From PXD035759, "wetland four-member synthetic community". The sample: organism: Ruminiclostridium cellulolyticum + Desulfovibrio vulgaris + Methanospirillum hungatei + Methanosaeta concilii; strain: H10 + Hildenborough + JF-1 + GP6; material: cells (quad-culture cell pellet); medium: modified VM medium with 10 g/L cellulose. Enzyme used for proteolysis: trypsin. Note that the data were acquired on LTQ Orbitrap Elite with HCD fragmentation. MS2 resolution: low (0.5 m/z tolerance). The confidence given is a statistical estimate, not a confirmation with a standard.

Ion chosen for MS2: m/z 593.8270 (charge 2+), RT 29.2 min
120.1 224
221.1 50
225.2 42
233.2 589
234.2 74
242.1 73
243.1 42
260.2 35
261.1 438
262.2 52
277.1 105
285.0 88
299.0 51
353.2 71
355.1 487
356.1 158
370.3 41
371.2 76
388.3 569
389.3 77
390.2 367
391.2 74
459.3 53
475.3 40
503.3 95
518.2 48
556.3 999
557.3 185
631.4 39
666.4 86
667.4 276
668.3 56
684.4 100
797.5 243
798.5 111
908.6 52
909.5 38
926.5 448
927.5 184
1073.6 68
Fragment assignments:
234.2 y2+ +SK
388.3 y4+ +PG
459.3 y5+ +A
556.3 y6+ +P
684.4 y7+ +Q
797.5 y8+ +L
926.5 y9+ +E
1073.6 y10+ +F
261.1 b2+ +LF
390.2 b3+ +E
503.3 b4+ +L
631.4 b5+ +Q
370.3 y4-H2O+
371.2 y4-NH3+
221.1 y5-H2O++
666.4 y7-H2O+
667.4 y7-NH3+
908.6 y9-H2O+
233.2 a2+
475.3 a4+
120.1 imm F
389.3 y4+ M+1
391.2 b3+ M+1
557.3 y6+ M+1
668.3 y7-NH3+ M+1
798.5 y8+ M+1
927.5 y9+ M+1
Potential peptides:
* LFELQPAPGSK, 99%
Modifications: none | Calculated mass: 1185.6394 Da | Mass error: +0.1 ppm | Explained intensity: 81% | Bonds covered: 8 of 10 | Precursor neutral mass: 1185.639 Da | Order not fixed by the main ion series: P8-G9, S10-K11